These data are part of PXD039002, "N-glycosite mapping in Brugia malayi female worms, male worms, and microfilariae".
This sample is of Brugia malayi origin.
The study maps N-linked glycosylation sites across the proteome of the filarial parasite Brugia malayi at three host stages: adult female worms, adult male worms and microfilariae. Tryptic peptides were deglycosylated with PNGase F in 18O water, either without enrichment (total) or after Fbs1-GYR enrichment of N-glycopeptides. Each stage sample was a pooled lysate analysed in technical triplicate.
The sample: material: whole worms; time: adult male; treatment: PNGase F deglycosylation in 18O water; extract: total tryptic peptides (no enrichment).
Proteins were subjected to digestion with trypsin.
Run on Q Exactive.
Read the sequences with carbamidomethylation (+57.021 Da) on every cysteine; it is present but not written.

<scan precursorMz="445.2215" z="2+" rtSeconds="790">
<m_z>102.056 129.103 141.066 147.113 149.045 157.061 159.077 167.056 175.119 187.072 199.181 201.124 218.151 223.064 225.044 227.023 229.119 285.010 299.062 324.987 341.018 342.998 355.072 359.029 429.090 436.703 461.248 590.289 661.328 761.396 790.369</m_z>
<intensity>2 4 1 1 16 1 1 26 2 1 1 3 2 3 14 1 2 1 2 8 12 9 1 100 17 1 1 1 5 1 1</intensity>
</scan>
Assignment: VEAETNAR (90%)
Formula: C35H60N12O15 | Theoretical neutral mass: 888.4301 Da | Error: -1.9 ppm | Explained intensity: 7% | Backbone bonds with an ion: 5 of 7 | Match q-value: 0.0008 | Protein: BMA-ATAD-3, isoform a (Bma-atad-3, A0A1P6C0U4) | Protein positions: 188-195 | Taxon: Brugia malayi
Peak assignments:
y6 661.33
a2 201.12
b2 229.12
y1 175.12
E immonium 102.06
y7 790.37
y4 461.25
y5 590.29